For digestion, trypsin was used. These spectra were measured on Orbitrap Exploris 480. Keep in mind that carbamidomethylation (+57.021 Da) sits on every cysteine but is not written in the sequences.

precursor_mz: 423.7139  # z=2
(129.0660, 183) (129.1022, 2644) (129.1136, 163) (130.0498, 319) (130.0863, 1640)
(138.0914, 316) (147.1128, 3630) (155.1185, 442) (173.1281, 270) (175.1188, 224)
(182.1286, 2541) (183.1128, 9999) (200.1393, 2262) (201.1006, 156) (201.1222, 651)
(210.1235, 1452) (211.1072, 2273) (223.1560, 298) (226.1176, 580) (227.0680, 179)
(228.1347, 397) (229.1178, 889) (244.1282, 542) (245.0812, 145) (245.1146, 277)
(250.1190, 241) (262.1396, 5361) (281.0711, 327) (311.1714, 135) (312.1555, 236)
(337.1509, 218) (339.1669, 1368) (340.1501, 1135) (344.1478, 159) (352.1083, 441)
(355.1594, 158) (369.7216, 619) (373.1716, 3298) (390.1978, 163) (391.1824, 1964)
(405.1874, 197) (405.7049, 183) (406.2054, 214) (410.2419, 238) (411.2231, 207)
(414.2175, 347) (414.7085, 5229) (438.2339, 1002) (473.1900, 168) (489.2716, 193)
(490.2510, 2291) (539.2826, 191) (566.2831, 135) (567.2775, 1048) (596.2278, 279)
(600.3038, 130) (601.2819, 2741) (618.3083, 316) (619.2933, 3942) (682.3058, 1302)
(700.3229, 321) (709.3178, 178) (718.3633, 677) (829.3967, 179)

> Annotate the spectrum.
129.10 = y1-18, 130.09 = y1-17, 147.11 = y1, 200.14 = a2, 201.12 = internal VE-28, 210.12 = b2-18, 211.11 = b2-17, 228.13 = b2, 229.12 = internal VE, 244.13 = y2-18, 245.11 = y2-17, 262.14 = y2, 339.17 = b3-18, 340.15 = b3-17, 344.15 = internal VQ[+0.9840]D, 373.17 = y3-18, 391.18 = y3, 414.71 = p-18^2+, 438.23 = b4-18, 473.19 = internal EVQ[+0.9840]D, 490.25 = y4, 567.28 = b5-18, 601.28 = y5-18, 619.29 = y5, 682.31 = b6-18, 718.36 = y6

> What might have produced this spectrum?
QVEVQ[+0.9840]DK
How sure: 99%